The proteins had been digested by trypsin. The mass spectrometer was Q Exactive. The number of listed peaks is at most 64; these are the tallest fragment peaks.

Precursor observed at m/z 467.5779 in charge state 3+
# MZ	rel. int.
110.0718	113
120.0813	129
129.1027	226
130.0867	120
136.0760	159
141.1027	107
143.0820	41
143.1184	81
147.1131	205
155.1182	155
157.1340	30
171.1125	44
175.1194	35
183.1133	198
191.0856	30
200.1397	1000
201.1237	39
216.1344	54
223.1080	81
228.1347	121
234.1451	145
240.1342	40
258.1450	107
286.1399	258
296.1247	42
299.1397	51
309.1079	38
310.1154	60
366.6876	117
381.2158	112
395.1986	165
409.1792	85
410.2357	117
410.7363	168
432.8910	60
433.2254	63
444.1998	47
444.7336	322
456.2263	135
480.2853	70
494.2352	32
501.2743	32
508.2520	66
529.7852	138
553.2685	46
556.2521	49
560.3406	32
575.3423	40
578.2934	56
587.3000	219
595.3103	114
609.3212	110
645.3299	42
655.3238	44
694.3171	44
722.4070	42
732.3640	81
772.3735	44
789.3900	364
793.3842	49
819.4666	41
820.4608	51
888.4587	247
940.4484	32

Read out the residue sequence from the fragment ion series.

The precursor at m/z 467.5779 with charge 3+ has a neutral mass of 1399.712 Da.

y ladder, starting at 19.018 for water plus a proton, read from the C-terminus:
y1 147.1131: +128.0953 = K
y2 234.1451: +87.0320 = S
y3 381.2158: +147.0707 = F
y4 480.2853: +99.0695 = V
y5 595.3103: +115.0250 = D
y6 732.3640: +137.0537 = H
y7 789.3900: +57.0260 = G
y8 888.4587: +99.0687 = V
Taking the last y ion from MH+ leaves 512.26 = a gap that this step does not resolve

These steps get as far as (512.26 Da)VGHDVFSK, leaving the gaps open.

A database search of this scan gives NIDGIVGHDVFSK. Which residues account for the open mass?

NIDGI weighs 512.259, for the gap of 512.26.
Calculated mass 1399.710 Da; observed 1399.712 Da.

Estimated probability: 99%
Fragment matches:
y1	147.1131
y2	234.1451
y3	381.2158
y4	480.2853
y5	595.3103
y6	732.3640
y6^2	366.6876
y7	789.3900
y7^2	395.1986
y8	888.4587
y8^2	444.7336
y9^2	501.2743
y10^2	529.7852
y11^2	587.3000
b2	228.1347
y1-H2O	129.1027
y1-NH3	130.0867
y2-H2O	216.1344
a2	200.1397
internal-GI-CO	143.1184
internal-GI	171.1125
internal-IDG	286.1399
internal-GHD	310.1154
internal-VGHD	409.1792
immonium H	110.0718
immonium F	120.0813